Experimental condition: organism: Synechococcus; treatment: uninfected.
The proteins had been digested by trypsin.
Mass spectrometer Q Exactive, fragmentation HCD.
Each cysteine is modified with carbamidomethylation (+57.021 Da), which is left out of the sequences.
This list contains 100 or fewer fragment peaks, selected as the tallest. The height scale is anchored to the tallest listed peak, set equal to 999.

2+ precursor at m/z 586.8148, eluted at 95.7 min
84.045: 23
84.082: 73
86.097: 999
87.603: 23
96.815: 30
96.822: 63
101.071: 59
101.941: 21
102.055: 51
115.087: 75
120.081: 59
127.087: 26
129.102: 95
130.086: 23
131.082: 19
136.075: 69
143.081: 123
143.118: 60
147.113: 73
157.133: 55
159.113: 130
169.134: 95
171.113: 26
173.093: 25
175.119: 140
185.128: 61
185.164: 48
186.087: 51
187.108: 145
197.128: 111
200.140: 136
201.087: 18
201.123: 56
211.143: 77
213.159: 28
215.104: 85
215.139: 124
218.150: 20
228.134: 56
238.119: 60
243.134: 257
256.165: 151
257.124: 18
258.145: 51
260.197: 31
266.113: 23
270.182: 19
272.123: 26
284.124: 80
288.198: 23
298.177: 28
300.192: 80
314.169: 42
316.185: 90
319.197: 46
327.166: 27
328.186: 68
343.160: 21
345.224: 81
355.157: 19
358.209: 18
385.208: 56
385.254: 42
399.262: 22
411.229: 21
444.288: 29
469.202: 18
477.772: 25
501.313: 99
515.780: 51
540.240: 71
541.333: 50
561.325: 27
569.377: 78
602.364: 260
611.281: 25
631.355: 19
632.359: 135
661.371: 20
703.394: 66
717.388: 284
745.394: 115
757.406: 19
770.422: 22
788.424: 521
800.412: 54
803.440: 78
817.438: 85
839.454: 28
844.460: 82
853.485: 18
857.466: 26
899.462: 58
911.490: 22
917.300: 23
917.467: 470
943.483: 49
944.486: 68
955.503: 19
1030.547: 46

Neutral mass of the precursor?
Subtract 1.00728 from the m/z and multiply the result by 2: 1171.615 Da.

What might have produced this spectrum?
AAIEADTGVGLR
Est. probability: 99%

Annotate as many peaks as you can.
175.119 = y1 | 345.224 = y3 | 444.288 = y4 | 501.313 = y5 | 602.364 = y6 | 717.388 = y7 | 788.424 = y8 | 917.467 = y9 | 1030.547 = y10 | 515.780 = y10^2+ | 143.081 = b2 | 256.165 = b3 | 385.208 = b4 | 899.462 = y9-18 | 115.087 = a2 | 143.118 = internal GL-28 | 157.133 = internal AI-28 | 171.113 = internal GL | 173.093 = internal EA-28 | 185.128 = internal AI | 201.087 = internal EA | 215.139 = internal IE-28 | 243.134 = internal IE | 258.145 = internal TGV | 270.182 = internal VGL | 314.169 = internal AIE | 84.045 = Imm-E-18 | 86.097 = Imm-L/I | 102.055 = Imm-E

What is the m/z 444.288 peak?
m/z 444.288, ion y4, the last 4 residues (VGLR), charge 1+.

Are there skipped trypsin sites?
Missed cleavages: none.

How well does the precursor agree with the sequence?
theoretical_mz=586.8171; error=-4.0 ppm.